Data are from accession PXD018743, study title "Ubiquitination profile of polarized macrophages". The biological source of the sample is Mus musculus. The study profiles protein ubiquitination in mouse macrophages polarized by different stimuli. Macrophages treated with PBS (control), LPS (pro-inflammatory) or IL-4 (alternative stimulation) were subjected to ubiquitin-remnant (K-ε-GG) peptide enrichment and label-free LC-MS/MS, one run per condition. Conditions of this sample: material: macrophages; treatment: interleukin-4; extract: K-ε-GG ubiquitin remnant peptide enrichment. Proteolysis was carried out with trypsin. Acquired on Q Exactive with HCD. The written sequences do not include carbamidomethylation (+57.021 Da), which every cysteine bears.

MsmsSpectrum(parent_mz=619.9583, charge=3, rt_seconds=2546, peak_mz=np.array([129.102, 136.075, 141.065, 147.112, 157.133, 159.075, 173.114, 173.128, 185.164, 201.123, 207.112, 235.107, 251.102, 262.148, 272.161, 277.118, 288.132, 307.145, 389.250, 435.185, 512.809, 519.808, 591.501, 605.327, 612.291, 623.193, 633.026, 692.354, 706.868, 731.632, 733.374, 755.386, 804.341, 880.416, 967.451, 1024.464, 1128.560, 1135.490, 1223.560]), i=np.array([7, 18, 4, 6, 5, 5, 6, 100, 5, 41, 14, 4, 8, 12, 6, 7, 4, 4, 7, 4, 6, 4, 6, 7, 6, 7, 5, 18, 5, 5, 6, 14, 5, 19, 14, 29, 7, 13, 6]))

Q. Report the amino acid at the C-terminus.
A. K (lysine).

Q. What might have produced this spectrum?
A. SLASFEAQGSGMSSEK[GG]K (confidence 99%)

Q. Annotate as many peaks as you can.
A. 129.102: y1-H2O+, 141.065: int. AS-H2O, 147.112: y1+, 159.075: int. AS, 173.128: a2+, 201.123: b2+, 207.112: int. SF-CO, 235.107: int. SF, 272.161: b3+, 277.118: int. FE, 389.250: y2+, 435.185: int. ASFE, 605.327: y4+, 612.291: y11++, 692.354: y5+, 880.416: y7+, 967.451: y8+, 1024.464: y9+, 1135.490: y10-NH3+, 1223.560: y11+

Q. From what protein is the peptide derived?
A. Protein ITPRID2 (Itprid2, Q922B9), residues 664 to 680.

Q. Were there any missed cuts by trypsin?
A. Zero.